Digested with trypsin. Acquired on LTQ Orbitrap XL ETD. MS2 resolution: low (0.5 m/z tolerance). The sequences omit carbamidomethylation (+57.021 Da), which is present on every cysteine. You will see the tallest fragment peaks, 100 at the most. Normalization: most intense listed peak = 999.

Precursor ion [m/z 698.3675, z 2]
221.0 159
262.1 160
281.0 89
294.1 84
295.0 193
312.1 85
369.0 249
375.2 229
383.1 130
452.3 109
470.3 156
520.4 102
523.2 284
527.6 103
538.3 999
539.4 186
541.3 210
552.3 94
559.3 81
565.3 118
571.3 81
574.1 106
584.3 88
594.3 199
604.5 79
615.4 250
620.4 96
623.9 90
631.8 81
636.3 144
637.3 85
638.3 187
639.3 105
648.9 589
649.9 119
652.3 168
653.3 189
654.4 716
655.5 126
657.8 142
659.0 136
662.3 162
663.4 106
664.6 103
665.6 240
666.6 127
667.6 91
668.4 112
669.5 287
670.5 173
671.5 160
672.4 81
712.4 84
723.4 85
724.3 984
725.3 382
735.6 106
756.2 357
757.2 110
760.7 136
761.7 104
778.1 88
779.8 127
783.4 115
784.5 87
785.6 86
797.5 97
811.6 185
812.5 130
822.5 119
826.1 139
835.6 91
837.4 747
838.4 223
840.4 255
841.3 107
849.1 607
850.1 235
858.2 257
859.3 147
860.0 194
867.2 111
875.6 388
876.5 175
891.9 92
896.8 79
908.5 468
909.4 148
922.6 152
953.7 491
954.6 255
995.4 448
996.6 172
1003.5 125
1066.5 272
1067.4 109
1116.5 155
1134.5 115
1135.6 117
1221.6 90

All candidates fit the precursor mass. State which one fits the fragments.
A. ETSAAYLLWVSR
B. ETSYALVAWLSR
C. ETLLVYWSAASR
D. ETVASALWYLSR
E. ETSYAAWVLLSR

Option D: ETVASALWYLSR.

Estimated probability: 99%
Annotation: 262.1 (y2) | 375.2 (y3) | 538.3 (y4) | 724.3 (y5) | 837.4 (y6) | 908.5 (y7) | 995.4 (y8) | 1066.5 (y9) | 1134.5 (b10) | 1221.6 (b11) | 312.1 (b3-H2O) | 383.1 (b4-H2O) | 541.3 (b6-H2O) | 840.4 (b8-H2O) | 1116.5 (b10-H2O) | 539.4 (y4 isotope) | 725.3 (y5 isotope) | 838.4 (y6 isotope) | 841.3 (b8-H2O isotope) | 909.4 (y7 isotope) | 996.6 (y8 isotope) | 1067.4 (y9 isotope)